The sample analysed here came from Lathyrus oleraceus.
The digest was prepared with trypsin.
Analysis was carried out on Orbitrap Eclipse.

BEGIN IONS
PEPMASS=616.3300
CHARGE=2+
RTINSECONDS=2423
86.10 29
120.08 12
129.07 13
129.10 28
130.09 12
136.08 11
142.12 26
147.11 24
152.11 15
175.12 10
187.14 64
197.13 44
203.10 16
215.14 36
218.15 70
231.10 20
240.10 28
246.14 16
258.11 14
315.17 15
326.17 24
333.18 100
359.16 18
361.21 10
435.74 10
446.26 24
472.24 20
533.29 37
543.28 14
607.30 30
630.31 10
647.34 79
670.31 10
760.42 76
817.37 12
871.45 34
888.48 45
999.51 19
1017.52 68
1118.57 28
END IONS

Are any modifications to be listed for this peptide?
Yes. What should be reported: deamidation on N9.

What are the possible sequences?
LTEQLNSLN[Deamidated]AK, confident, 99%

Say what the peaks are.
immonium L/I	86.10
y1-H2O	129.10
y1-NH3	130.09
y1	147.11
a2	187.14
b2-H2O	197.13
TE-CO internal	203.10
b2	215.14
y2	218.15
TE internal	231.10
EQ-H2O internal	240.10
EQ internal	258.11
y6-H2O++	315.17
b3-H2O	326.17
y3	333.18
TEQ internal	359.16
y8-H2O++	435.74
y4	446.26
b4	472.24
y5	533.29
y6-NH3	630.31
y6	647.34
y7	760.42
y8-NH3	871.45
y8	888.48
y9-H2O	999.51
y9	1017.52
y10	1118.57

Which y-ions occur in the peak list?
y1, y2, y3, y4, y5, y6, y7, y8, y9 and y10.

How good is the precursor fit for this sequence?
Referenced to the computed m/z of 616.3301, the error is -0.1 ppm.

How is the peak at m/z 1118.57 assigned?
Identity of m/z 1118.57: y10 - the last 10 residues (TEQLNSLNAK), charge 1+.

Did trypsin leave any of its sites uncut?
No site was missed.